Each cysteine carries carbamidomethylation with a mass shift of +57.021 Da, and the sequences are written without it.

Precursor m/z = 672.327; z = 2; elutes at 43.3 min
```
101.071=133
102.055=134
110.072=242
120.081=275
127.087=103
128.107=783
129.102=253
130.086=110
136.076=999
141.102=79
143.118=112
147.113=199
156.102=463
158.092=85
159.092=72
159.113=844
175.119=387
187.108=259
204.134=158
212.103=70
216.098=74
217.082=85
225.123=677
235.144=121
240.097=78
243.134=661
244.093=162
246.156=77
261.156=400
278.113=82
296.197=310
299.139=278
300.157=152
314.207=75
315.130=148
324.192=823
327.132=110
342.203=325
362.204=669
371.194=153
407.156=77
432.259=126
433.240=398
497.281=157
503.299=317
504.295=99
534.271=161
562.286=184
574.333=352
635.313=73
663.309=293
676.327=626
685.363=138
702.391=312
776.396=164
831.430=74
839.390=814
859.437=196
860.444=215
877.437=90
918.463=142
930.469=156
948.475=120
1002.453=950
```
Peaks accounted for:
m/z 147.113: y1
m/z 204.134: y2
m/z 261.156: y3
m/z 362.204: y4
m/z 433.240: y5
m/z 562.286: y6
m/z 676.327: y7
m/z 839.390: y8
m/z 1002.453: y9
m/z 156.102: b1
m/z 243.134: b2
m/z 342.203: b3
m/z 129.102: y1-H2O
m/z 130.086: y1-NH3
m/z 187.108: y2-NH3
m/z 225.123: b2-H2O
m/z 324.192: b3-H2O
m/z 128.107: a1
m/z 314.207: a3
m/z 216.098: internal-TGG
m/z 244.093: internal-NE
m/z 278.113: internal-YN
m/z 299.139: internal-YY-CO
m/z 315.130: internal-NEA
m/z 327.132: internal-YY
m/z 407.156: internal-YNE
m/z 102.055: Imm-E
m/z 136.076: Imm-Y
Sequence: (+42.01)-ISVYYNEATGGK (prob. 0.99)
Modified residues: acetylation on the N-terminus | Theoretical neutral mass: 1342.6405 Da | Share of listed intensity explained: 62% | Bonds covered: 11 of 11 | Taxon: Homo sapiens | Observed mass: 1342.639 Da | Order taken from the database: none

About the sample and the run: The biological source of the sample is Homo sapiens. Recorded for this sample: run type: fraction series; material: post-mortem brain tissue; clinical group: dementia; fraction: ERLIC fraction 07. The enzyme used for digestion was trypsin. Fragmentation technique: HCD.